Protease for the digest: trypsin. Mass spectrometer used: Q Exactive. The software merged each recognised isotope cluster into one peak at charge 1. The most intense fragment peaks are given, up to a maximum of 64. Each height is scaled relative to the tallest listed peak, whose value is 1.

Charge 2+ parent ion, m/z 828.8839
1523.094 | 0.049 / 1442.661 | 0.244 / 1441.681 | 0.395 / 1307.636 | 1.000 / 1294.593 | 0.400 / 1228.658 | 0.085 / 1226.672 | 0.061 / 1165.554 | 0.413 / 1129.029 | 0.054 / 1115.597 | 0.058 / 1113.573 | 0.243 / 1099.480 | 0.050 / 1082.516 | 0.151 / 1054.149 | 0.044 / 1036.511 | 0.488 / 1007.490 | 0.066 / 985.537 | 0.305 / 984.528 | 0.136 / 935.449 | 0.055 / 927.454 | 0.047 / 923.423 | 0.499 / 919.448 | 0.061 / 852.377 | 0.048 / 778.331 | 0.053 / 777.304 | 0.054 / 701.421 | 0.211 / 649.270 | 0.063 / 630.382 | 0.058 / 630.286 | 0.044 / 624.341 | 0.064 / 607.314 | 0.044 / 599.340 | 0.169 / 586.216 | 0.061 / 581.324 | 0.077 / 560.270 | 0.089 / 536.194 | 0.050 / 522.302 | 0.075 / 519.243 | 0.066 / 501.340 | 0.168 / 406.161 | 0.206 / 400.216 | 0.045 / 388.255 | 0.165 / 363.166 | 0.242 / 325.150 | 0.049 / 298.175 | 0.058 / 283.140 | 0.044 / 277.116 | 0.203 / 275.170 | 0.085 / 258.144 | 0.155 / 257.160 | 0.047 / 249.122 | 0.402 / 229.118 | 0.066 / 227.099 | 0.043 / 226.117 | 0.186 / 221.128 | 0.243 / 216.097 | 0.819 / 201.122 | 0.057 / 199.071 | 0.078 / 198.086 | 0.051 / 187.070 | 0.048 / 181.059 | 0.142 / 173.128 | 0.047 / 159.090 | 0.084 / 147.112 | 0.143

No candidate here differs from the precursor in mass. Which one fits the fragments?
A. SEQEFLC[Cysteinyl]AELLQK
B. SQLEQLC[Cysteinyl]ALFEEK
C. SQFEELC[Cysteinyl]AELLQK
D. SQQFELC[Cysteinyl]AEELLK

SQFEELC[Cysteinyl]AELLQK (C). The b and y ions that match come to 8 for A, 3 for B, 13 for C and 3 for D.

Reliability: probable, 90%
Assignments: b2 216.10, y7 923.42, y8 1036.51, y9 1165.55, int. FE-28 249.12, y10 1294.59, y11 1441.68, b3 363.17, y6 701.42, int. FEE 406.16, int. FE 277.12, y4 501.34, y3 388.26, y2-17 258.14, y1 147.11, y2 275.17, b2-17 199.07, int. FEEL 519.24, y5 630.38, b2-18 198.09, y2-18 257.16